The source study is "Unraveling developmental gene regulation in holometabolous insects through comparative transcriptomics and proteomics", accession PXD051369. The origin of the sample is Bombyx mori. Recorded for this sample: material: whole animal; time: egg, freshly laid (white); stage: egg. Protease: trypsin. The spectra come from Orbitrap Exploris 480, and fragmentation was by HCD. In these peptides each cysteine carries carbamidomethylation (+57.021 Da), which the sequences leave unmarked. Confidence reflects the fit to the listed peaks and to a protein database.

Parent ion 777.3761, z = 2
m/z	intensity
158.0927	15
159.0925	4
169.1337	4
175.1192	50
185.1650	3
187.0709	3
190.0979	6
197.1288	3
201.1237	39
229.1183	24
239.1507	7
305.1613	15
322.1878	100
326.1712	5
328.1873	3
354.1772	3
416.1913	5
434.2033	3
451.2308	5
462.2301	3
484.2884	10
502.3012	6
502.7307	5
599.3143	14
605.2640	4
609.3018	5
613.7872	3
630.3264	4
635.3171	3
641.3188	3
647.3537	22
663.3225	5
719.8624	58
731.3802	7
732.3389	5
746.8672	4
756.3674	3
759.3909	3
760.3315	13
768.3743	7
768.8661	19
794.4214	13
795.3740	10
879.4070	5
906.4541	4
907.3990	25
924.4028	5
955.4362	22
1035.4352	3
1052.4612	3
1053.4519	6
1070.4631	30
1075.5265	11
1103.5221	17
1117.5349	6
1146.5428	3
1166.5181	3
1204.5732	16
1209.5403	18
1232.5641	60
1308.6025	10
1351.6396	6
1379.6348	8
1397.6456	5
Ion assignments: none made
Peptide: no reliable match
Neutral mass: 1552.738 Da